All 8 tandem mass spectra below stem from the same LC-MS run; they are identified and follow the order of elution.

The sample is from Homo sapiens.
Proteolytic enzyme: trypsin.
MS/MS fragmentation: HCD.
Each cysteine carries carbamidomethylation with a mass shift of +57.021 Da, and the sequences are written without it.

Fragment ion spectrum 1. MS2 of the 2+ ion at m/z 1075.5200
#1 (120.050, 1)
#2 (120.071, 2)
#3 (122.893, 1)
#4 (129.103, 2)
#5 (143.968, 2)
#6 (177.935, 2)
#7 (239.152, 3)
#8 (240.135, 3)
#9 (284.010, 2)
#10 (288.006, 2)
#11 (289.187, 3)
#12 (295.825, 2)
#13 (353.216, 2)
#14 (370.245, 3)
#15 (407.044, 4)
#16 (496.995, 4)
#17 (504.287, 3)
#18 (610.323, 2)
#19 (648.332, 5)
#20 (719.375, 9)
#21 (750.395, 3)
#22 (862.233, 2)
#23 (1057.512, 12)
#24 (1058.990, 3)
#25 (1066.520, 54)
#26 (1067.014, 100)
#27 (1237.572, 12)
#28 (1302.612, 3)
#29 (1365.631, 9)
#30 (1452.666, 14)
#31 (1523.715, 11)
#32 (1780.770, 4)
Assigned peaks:
289.187: y3
504.287: y5
648.332: y7
719.375: y8
1237.572: y13
1365.631: y15
1452.666: y16
1523.715: y17
1780.770: y19
370.245: b3
1302.612: b13
129.103: y1-18
239.152: b2-18
240.135: b2-17
353.216: b3-17
610.323: b5-17
1066.520: precursor-18^2
1067.014: precursor-17^2
ID: QKLEQASGASSSQEAGSSQAAK
Confidence: high

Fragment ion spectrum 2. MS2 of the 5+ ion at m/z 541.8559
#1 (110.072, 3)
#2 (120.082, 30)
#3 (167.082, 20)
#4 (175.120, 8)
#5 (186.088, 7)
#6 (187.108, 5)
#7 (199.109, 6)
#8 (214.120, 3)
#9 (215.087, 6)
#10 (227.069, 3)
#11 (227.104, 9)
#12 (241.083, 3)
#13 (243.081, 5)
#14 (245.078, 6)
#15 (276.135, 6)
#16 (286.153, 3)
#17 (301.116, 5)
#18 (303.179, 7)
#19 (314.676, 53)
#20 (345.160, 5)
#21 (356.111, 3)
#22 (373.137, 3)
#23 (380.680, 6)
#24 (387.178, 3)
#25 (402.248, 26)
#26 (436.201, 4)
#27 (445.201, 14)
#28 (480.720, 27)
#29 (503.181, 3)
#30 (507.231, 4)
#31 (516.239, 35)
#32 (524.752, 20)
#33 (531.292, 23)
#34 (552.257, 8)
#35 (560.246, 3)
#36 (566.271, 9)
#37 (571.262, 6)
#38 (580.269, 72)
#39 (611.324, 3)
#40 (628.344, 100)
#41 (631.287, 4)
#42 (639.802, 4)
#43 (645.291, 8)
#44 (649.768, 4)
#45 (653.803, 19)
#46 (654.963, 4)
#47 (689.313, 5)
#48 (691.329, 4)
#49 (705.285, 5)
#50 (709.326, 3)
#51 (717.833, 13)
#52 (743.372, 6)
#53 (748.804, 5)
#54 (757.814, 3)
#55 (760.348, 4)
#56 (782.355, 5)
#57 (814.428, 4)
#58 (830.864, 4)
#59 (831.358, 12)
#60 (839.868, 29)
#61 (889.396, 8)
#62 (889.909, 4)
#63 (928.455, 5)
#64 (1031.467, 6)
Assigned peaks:
175.120: y1
303.179: y2
402.248: y3
531.292: y4
628.344: y5
314.676: y5^2
743.372: y6
928.455: y8
286.153: b2
552.257: b4
689.313: b5
345.160: b5^2
760.348: b6
380.680: b6^2
889.396: b7
445.201: b7^2
480.720: b8^2
1031.467: b9
516.239: b9^2
580.269: b10^2
387.178: b10^3
653.803: b11^2
436.201: b11^3
717.833: b12^2
782.355: b13^2
839.868: b14^2
560.246: b14^3
631.287: b16^3
654.963: b17^3
691.329: y12-18^2
507.231: b9-18^2
571.262: b10-18^2
645.291: b11-17^2
709.326: b12-17^2
830.864: b14-18^2
831.358: b14-17^2
186.088: internal NA
199.109: internal PE-28
214.120: internal VN
227.069: internal ED-18
227.104: internal PE
245.078: internal ED
276.135: internal QF
301.116: internal NAD
373.137: internal QED
110.072: Imm-H
120.082: Imm-F
ID: EREHHAEAAQFQEDVNADPEVQR
Confidence: very high

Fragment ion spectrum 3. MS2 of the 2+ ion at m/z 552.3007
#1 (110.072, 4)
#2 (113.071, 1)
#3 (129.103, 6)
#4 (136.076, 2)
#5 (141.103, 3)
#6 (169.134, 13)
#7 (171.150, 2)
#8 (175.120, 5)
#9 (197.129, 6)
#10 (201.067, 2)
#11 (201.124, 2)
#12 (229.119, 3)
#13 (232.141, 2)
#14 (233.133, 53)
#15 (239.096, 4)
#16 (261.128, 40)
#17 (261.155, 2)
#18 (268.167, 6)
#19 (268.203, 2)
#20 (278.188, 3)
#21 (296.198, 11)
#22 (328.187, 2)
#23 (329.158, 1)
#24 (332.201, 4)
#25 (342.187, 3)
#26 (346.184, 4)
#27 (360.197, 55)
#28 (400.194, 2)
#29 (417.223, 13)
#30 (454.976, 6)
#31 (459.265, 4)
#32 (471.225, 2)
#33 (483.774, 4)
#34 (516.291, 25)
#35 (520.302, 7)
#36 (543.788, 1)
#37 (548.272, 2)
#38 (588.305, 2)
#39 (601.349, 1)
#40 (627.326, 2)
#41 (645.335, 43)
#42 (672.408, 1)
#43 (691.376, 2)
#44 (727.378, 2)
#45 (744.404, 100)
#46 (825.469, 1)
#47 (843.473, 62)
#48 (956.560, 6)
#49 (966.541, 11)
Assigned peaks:
175.120: y1
232.141: y2
346.184: y3
417.223: y4
516.291: y5
645.335: y6
744.404: y7
843.473: y8
956.560: y9
261.128: b2
360.197: b3
459.265: b4
588.305: b5
329.158: y3-17
400.194: y4-17
627.326: y6-18
727.378: y7-17
825.469: y8-18
197.129: b2-64
296.198: b3-64
342.187: b3-18
233.133: a2
332.201: a3
520.302: precursor-64^2
543.788: precursor-17^2
201.124: internal VE-28
229.119: internal VE
328.187: internal VVE
ID: M(+15.99)LVVEVANGR
Confidence: very high

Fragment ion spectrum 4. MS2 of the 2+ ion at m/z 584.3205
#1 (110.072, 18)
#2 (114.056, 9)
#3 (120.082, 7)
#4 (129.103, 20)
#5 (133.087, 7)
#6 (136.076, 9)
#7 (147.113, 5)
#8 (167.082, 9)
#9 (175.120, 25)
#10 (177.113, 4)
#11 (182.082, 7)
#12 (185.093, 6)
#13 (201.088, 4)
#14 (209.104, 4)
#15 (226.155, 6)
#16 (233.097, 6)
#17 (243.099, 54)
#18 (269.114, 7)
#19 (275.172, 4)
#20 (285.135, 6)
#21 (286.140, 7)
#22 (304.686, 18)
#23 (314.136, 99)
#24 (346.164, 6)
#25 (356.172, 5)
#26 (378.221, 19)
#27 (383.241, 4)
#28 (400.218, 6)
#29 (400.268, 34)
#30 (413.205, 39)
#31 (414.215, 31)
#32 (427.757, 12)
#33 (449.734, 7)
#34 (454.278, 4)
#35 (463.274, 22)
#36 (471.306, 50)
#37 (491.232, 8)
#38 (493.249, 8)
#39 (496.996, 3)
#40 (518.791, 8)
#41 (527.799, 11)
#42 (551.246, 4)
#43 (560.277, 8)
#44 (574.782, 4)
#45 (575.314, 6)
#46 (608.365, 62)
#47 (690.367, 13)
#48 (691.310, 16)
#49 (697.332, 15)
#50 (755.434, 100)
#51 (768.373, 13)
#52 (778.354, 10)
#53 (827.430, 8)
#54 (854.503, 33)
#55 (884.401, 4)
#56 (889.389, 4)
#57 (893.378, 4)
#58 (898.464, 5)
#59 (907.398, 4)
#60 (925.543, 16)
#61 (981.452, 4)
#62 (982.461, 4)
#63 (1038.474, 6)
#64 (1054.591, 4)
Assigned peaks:
175.120: y1
400.268: y3
471.306: y4
608.365: y5
304.686: y5^2
755.434: y6
378.221: y6^2
854.503: y7
427.757: y7^2
925.543: y8
463.274: y8^2
1054.591: y9
527.799: y9^2
114.056: b1
243.099: b2
314.136: b3
413.205: b4
560.277: b5
697.332: b6
768.373: b7
383.241: y3-17
454.278: y4-17
518.791: y9-18^2
286.140: a3
575.314: precursor-18^2
201.088: internal EA
209.104: internal HA
226.155: internal PK
285.135: internal FH
356.172: internal FHA
110.072: Imm-H
120.082: Imm-F
ID: (+42.01)-AEAVFHAPKR
Confidence: very high

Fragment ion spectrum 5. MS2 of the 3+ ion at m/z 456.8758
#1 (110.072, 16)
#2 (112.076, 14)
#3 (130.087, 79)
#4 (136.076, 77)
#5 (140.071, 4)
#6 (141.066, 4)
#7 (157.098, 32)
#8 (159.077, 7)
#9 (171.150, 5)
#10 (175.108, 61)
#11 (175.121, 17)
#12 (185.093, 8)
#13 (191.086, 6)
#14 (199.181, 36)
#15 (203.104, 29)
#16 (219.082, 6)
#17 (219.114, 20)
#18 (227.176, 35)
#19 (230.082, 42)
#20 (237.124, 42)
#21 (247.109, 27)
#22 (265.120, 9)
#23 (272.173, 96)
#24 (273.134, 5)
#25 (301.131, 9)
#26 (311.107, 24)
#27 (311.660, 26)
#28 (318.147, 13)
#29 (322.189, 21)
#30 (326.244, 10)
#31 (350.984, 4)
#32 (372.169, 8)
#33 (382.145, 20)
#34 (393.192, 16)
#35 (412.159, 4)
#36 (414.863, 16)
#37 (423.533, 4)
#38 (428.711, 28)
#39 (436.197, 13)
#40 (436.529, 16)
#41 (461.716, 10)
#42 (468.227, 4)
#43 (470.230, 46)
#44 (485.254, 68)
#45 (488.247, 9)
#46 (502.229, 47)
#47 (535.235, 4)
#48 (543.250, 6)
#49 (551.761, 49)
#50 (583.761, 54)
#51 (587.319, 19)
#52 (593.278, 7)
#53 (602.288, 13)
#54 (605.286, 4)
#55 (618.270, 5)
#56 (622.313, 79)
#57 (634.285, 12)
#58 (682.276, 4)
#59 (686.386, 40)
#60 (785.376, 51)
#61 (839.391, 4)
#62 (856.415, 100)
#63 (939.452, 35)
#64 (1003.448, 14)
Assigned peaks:
175.121: y1
322.189: y2
485.254: y3
622.313: y4
311.660: y4^2
785.376: y5
393.192: y5^2
856.415: y6
428.711: y6^2
1003.448: y7
502.229: y7^2
583.761: y8^2
634.285: y9^2
203.104: b2
468.227: y3-17
605.286: y4-17
839.391: y6-17
939.452: y7-64
470.230: y7-64^2
551.761: y8-64^2
602.288: y9-64^2
185.093: b2-18
175.108: a2
191.086: internal M(+15.99)A-28
219.082: internal M(+15.99)A
237.124: internal TY-28
247.109: internal TY-18
265.120: internal TY
273.134: internal YH-28
301.131: internal YH
311.107: internal YM(+15.99)
372.169: internal AYH
382.145: internal YM(+15.99)A
412.159: internal TYM(+15.99)
535.235: internal AYHY
110.072: Imm-H
136.076: Imm-Y
ID: TTYM(+15.99)AYHYFR
Confidence: very high

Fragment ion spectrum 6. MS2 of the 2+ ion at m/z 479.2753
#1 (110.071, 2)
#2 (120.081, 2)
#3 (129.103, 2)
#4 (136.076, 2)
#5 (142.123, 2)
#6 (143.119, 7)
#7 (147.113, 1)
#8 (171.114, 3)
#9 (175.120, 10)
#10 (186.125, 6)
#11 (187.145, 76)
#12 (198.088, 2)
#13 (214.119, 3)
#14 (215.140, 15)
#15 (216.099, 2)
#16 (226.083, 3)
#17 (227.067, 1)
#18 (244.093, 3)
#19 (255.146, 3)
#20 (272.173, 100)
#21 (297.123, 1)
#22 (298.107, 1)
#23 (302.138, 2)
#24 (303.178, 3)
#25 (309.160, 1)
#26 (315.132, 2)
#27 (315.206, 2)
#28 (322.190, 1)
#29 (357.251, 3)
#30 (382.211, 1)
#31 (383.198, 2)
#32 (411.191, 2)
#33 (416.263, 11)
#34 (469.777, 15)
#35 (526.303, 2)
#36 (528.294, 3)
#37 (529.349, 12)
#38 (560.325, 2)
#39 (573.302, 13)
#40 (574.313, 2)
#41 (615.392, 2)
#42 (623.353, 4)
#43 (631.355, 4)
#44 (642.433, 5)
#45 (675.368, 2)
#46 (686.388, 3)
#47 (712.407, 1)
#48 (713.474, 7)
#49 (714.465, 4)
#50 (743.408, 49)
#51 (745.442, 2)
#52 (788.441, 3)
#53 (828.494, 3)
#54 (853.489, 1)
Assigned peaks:
175.120: y1
303.178: y2
416.263: y3
529.349: y4
642.433: y5
713.474: y6
828.494: y7
244.093: b2
315.132: b3
226.083: b2-18
227.067: b2-17
297.123: b3-18
298.107: b3-17
411.191: b4-17
216.099: a2
469.777: precursor-18^2
ID: QDALILQR isolated at M+1
Confidence: high

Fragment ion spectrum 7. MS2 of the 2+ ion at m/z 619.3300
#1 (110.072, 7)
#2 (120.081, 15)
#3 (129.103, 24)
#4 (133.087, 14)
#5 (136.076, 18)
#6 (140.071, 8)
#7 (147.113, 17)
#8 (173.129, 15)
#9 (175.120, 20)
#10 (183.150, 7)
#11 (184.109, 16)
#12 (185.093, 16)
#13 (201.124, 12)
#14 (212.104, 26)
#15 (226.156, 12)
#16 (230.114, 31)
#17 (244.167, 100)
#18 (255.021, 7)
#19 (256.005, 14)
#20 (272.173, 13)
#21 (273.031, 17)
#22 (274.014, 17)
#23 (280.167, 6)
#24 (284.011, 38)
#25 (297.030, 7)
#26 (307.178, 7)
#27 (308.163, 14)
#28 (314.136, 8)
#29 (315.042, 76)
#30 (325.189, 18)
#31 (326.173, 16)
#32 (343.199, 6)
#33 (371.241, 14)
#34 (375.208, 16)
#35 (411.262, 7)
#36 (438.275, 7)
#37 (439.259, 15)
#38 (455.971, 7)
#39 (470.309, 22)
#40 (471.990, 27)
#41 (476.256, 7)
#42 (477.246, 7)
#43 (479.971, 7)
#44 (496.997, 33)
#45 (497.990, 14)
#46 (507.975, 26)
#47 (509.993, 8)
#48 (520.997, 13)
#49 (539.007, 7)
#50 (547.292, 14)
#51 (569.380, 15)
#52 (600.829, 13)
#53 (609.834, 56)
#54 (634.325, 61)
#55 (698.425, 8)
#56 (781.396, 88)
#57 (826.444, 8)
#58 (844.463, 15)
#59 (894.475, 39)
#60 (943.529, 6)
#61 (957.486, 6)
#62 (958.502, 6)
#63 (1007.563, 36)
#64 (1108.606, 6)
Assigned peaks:
147.113: y1
244.167: y2
375.208: y3
476.256: y4
547.292: y5
634.325: y6
781.396: y7
894.475: y8
1007.563: y9
1108.606: y10
230.114: b2
343.199: b3
129.103: y1-18
226.156: y2-18
212.104: b2-18
325.189: b3-18
326.173: b3-17
438.275: b4-18
439.259: b4-17
844.463: b8-18
609.834: precursor-18^2
120.081: Imm-F
ID: QTLLFSATMPK isolated at M+1
Confidence: high

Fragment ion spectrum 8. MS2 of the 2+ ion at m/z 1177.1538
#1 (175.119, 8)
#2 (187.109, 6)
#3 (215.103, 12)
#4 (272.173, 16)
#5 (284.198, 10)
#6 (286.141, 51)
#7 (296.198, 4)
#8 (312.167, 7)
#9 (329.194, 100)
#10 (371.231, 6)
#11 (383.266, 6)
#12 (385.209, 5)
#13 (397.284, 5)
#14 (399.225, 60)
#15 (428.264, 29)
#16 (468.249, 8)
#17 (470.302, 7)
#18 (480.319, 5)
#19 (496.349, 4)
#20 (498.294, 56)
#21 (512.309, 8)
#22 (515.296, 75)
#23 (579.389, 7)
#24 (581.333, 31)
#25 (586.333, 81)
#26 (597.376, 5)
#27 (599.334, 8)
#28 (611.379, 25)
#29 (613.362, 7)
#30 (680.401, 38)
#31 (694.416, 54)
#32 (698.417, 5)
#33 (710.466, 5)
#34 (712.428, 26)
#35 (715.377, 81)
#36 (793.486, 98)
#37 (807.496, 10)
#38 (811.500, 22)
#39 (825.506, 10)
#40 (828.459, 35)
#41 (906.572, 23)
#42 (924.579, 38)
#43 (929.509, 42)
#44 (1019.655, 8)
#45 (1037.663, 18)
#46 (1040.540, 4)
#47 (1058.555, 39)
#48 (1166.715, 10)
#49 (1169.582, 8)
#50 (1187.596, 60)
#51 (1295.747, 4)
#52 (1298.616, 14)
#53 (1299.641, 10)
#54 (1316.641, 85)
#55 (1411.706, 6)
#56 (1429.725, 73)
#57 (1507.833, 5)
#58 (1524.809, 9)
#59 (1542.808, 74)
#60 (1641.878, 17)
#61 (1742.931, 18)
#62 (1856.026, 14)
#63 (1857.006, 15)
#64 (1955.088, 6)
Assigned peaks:
175.119: y1
272.173: y2
329.194: y3
428.264: y4
515.296: y5
586.333: y6
715.377: y7
828.459: y8
929.509: y9
1058.555: y10
1187.596: y11
1316.641: y12
1429.725: y13
1542.808: y14
1641.878: y15
1742.931: y16
1955.088: y18
215.103: b2
286.141: b3
399.225: b4
498.294: b5
611.379: b6
712.428: b7
811.500: b8
924.579: b9
1037.663: b10
1166.715: b11
1295.747: b12
312.167: y3-17
1040.540: y10-18
1169.582: y11-18
1298.616: y12-18
1411.706: y13-18
1524.809: y14-18
694.416: b7-18
793.486: b8-18
906.572: b9-18
1019.655: b10-18
1507.833: b14-18
187.109: a2
371.231: a4
470.302: a5
284.198: internal VAL
383.266: internal VALV
397.284: internal ALVL
ID: DVALVLTVLLEEETLEASVGPR
Confidence: very high